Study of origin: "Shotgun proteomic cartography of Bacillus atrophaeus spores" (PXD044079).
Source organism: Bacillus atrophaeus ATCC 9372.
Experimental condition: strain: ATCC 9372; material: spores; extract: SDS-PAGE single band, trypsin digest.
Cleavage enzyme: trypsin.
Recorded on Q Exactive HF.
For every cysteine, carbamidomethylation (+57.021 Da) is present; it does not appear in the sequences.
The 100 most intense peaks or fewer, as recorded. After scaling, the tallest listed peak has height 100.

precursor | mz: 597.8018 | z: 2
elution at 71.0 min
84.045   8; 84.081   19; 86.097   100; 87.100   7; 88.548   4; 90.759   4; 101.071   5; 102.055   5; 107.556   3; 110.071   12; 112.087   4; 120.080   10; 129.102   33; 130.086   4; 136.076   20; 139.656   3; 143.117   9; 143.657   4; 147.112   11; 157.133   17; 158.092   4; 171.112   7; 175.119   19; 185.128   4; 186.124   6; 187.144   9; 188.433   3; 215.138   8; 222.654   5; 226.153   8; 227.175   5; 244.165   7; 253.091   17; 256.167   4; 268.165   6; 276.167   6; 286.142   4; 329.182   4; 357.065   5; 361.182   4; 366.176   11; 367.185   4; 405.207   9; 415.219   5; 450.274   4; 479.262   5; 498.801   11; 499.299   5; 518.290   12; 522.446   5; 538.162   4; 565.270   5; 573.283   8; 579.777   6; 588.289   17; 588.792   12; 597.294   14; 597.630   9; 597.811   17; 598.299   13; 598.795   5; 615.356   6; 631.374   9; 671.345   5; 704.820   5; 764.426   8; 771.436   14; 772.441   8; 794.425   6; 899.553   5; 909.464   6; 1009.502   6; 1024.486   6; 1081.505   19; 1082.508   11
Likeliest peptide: IGDDYLLNGSK
Probability: 0.99
Chemical formula: C52H83N13O19 | Precursor error: -3.2 ppm | Matched intensity: 40% | Cleavages seen: 7 of 10 | Organism: Bacillus atrophaeus | Order not shown by the fragments: D4-Y5, N8-S10
Peak annotations:
84.081  immonium K-NH3
86.097  immonium L/I
87.100  immonium L/I isotope
129.102  y1-H2O
130.086  y1-NH3
136.076  immonium Y
143.117  a2
147.112  y1
171.112  b2
286.142  b3
405.207  y4
518.290  y5
631.374  y6
909.464  y8
1024.486  y9
1081.505  y10
1082.508  y10 isotope